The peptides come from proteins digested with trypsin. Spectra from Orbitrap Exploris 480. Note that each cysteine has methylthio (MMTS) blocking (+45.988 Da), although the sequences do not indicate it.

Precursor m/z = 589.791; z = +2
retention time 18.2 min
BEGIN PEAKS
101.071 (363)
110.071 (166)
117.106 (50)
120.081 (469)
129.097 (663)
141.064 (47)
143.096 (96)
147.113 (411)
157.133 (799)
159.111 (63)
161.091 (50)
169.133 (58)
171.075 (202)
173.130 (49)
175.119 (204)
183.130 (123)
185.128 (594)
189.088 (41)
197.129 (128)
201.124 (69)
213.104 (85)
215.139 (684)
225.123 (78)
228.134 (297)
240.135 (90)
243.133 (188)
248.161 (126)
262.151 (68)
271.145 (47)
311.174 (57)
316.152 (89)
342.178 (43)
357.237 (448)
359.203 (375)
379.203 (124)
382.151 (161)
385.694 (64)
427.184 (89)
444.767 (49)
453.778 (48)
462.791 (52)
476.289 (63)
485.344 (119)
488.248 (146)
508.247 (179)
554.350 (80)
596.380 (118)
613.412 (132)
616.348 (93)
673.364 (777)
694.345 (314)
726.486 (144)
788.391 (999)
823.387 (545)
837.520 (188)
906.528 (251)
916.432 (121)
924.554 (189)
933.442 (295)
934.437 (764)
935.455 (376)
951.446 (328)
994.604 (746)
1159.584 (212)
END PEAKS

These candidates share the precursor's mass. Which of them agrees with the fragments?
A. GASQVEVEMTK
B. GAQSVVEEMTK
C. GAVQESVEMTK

Answer: C
Series b and y, matched ions: 4 for A, 4 for B and 8 for C.

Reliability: 99%
Peak labels: y(7) 823.387 | y(1) 147.113 | a(2) 101.071 | y(8) 951.446 | y(6) 694.345 | b(3) 228.134 | y(8)-H2O 933.442 | y(4) 508.247 | y(2) 248.161 | y(3) 379.203 | ESV internal 316.152